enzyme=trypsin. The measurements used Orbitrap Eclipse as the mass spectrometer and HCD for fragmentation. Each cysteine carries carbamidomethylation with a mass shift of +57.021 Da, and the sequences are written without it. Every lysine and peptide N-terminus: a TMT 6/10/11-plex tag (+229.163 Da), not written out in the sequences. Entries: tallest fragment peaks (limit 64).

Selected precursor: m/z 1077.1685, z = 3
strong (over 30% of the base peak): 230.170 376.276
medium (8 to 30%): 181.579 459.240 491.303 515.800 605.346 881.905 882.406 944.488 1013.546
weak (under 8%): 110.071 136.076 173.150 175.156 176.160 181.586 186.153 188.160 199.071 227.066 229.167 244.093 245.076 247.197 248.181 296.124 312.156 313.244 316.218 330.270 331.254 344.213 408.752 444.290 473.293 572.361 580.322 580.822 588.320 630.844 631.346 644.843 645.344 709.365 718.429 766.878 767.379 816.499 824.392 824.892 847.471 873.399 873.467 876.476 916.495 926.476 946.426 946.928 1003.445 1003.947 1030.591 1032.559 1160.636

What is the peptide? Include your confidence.
NDKVDEEEDDDENIPS[+79.9663]ELNDK, firm, 99%

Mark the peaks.
230.170: tag ion | 376.276: y1 | 515.800: b5(2+) | 459.240: b2 | 882.406: b11(2+)+i | 605.346: y3 | 1013.546: y7-H3PO4 | 491.303: y2 | 881.905: b11(2+) | 824.892: b10(2+)+i | 767.379: b9(2+)+i | 344.213: b1 | 1030.591: b5 | 718.429: y4 | 580.822: b6(2+)+i | 580.322: b6(2+) | 766.878: b9(2+) | 946.928: b12(2+)+i | 709.365: b8(2+) | 824.392: b10(2+) | 1003.947: b13(2+)+i | 873.399: b11-NH3(2+) | 644.843: b7(2+) | 227.066: internal DE-H2O | 816.499: b3 | 916.495: y6-H3PO4 | 572.361: internal DKV | 408.752: b3(2+) | 847.471: y5 | 588.320: y3-NH3 | 1003.445: b13(2+) | 245.076: internal DE | 473.293: y2-H2O | 244.093: internal EN | 316.218: a1 | 946.426: b12(2+)

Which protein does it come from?
N-alpha-acetyltransferase 15, NatA auxiliary subunit, putative (PF3D7_1244100, Q8I4Y9), residues 673 to 693.

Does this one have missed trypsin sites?
1, located after K3.